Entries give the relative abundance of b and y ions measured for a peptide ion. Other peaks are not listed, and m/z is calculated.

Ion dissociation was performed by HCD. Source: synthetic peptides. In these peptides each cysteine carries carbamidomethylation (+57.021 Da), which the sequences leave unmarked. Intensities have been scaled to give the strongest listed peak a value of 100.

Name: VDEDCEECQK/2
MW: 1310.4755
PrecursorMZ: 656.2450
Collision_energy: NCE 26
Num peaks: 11
147.113 25 y1+
215.103 77 b2+
344.145 20 b3+
435.202 48 y3+
549.197 20 y8++
564.245 47 y4+
693.287 45 y5+
853.318 79 y6+
968.345 100 y7+
1097.387 86 y8+
1212.414 93 y9+

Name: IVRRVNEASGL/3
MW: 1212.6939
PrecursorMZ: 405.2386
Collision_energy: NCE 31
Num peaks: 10
132.102 42 y1+
189.123 19 y2+
213.160 3 b2+
263.185 5 b4++
369.261 2 b3+
369.740 11 b6++
434.262 56 b7++
469.780 27 b8++
513.296 52 b9++
541.807 100 b10++

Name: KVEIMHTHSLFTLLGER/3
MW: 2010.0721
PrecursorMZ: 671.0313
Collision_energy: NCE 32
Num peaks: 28
175.119 38 y1+
228.171 16 b2+
357.213 5 b3+
361.183 27 y3+
474.267 30 y4+
488.755 17 b8++
532.271 29 b9++
586.825 25 y10++
587.351 43 y5+
588.813 19 b10++
601.338 5 b5+
637.349 14 y11++
662.348 19 b11++
688.399 60 y6+
705.878 29 y12++
738.397 16 b6+
769.413 5 b13++
771.398 29 y13++
827.940 24 y14++
835.467 97 y7+
839.444 13 b7+
892.462 100 y15++
941.996 57 y16++
948.551 48 y8+
1035.583 86 y9+
1172.642 40 y10+
1273.690 25 y11+
1410.749 5 y12+

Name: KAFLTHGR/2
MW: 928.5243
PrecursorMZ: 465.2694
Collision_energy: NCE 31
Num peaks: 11
175.119 11 y1+
200.139 5 b2+
232.140 6 y2+
292.169 4 y5++
365.703 11 y6++
369.199 17 y3+
401.222 4 y7++
470.247 49 y4+
583.331 49 y5+
730.399 96 y6+
801.437 100 y7+

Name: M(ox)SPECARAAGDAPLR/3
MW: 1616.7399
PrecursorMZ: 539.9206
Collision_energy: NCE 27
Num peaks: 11
175.119 1 y1+
235.075 16 b2+
385.256 1 y3+
456.293 8 y4+
463.762 1 y9++
499.281 3 y10++
579.296 9 y11++
628.341 3 y6+
643.817 7 y12++
692.344 100 y13++
735.860 11 y14++